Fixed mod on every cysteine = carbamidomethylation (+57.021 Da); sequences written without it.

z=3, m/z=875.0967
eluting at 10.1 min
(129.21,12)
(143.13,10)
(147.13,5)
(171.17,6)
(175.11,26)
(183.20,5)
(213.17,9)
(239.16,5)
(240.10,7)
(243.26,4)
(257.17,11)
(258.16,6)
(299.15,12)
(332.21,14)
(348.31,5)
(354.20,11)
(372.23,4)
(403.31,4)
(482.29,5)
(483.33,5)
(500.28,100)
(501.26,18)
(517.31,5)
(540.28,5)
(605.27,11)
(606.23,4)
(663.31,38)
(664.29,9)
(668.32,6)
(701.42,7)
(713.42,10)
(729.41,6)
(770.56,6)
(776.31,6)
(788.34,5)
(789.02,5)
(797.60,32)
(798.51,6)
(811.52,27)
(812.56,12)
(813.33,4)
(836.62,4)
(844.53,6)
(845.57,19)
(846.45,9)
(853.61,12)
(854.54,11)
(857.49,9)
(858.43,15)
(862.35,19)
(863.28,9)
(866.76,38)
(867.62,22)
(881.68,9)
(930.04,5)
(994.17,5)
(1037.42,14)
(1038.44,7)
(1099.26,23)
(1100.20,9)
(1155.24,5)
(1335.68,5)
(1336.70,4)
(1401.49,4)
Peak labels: y1 +K = 147.13, y4 +GSG = 348.31, y6 +PC = 605.27, y8 +PC = 862.35, y13 = 1401.49, y13^2 = 701.42, y18^2 = 994.17, y18^3 = 663.31, y20^2 +PI = 1099.26, b2 +AV = 171.17, b3 +Q = 299.15, b8 = 836.62, b16^2 = 881.68, y1-H2O = 129.21, a2 = 143.13, y6 isotope = 606.23, y8 isotope = 863.28
Call: AVQQPIKAEEKPGRNDPCPCGSGK [confident]
PTMs: only the fixed ones | Theoretical neutral mass: 2622.2643 Da | Precursor error: +1.5 ppm | Explained intensity: 24% | Protein match: Uncharacterized protein YecA (yecA, P0AD05) | Species: Escherichia coli | Measured neutral mass: 2622.268 Da

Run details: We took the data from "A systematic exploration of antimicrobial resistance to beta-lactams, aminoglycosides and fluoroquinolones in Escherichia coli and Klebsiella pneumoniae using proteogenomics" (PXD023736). This sample is of Escherichia coli origin. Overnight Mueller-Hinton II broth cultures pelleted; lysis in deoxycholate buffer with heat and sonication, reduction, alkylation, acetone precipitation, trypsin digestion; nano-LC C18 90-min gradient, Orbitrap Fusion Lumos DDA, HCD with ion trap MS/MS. The sample: material: cell pellet; medium: Mueller-Hinton II broth; time: overnight culture. Protein cleavage by trypsin. MS2 spectra: HCD, acquired on Orbitrap Fusion Lumos. Expect fragment mass errors of up to 0.5 m/z.